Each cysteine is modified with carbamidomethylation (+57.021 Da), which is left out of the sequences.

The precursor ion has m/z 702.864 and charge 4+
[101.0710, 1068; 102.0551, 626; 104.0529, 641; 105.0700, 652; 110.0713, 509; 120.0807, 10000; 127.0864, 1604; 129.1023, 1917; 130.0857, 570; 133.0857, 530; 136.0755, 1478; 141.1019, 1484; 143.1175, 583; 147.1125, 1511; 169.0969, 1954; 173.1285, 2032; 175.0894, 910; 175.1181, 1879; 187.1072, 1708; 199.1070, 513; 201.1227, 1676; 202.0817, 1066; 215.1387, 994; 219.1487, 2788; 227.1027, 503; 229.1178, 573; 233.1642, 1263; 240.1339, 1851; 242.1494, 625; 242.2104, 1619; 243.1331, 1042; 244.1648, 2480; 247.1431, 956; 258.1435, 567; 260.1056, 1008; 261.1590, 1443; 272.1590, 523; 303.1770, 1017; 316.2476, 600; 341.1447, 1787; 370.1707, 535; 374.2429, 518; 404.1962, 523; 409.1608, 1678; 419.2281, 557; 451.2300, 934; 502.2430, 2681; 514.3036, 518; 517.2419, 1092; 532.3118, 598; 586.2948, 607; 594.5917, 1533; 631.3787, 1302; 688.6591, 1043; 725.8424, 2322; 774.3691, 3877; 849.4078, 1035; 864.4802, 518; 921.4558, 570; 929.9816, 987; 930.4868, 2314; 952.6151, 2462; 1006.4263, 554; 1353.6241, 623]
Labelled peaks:
y1+ 147.11
y2+ 244.16
y3+ 404.20
y8+ 1006.43
y11+ 1353.62
y12++ 725.84
y13++ 774.37
y18+++ 688.66
b2+ 187.11
b3+ 258.14
b6+ 631.38
y1-H2O+ 129.10
y1-NH3+ 130.09
b2-H2O+ 169.10
b3-H2O+ 240.13
internal SAL 272.16
internal PASN 370.17
internal LFL 374.24
internal SALF 419.23
internal PASNF 517.24
imm E 102.06
imm M 104.05
imm H 110.07
imm F 120.08
Top candidate: VSALFLLPASNFPPPHLEDNMLCPK isolated at M+1 (probable, 90%)
Intensity explained: 44%
Bonds covered: 11 of 24

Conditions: The sample derives from Homo sapiens. Recorded for this sample: method: strong cation exchange fractionation; extract: strong cation exchange peptide fraction; fraction: SCX fraction X. The peptides result from digestion with trypsin. Fragment ions were generated by HCD.